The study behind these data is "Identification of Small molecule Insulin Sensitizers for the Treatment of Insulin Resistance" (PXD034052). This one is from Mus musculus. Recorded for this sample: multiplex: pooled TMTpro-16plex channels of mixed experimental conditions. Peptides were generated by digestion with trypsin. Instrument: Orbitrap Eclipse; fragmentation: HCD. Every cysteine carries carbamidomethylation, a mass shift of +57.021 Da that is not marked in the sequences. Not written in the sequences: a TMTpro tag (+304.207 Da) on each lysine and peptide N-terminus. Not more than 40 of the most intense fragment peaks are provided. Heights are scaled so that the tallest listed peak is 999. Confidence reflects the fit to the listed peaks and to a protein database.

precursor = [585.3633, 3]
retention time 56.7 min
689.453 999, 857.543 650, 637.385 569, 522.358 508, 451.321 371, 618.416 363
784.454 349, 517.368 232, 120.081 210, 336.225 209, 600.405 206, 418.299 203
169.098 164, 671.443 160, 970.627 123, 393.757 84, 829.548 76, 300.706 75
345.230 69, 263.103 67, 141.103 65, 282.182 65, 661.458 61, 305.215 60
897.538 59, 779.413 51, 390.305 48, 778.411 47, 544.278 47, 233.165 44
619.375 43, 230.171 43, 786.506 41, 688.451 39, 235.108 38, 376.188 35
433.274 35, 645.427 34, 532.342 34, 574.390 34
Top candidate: LVTAPALFDAK
Reliability: very high, 99%
Modifications: only the fixed ones | Molecular formula: C70[13C]14H138N14[15N]4O21 | Explained intensity: 88% | Cleavages seen: 10 of 10 | Source protein: Annexin A3 (Anxa3, O35639) | Peptide ends: one end was not made by the enzyme | Order not shown by the fragments: none
Peak identities:
mz,ion
120.081,immonium F
141.103,internal AP-CO
169.098,internal AP
235.108,internal FD-CO
263.103,internal FD
282.182,internal PAL
305.215,intact tag
376.188,internal LFD
390.305,a1
418.299,b1
451.321,y1
517.368,b2
522.358,y2
544.278,internal PALFD
600.405,b3-H2O
618.416,b3
619.375,y3-H2O
637.385,y3
661.458,a4
671.443,b4-H2O
689.453,b4
784.454,y4
786.506,b5
829.548,a6
857.543,b6
897.538,y5
970.627,b7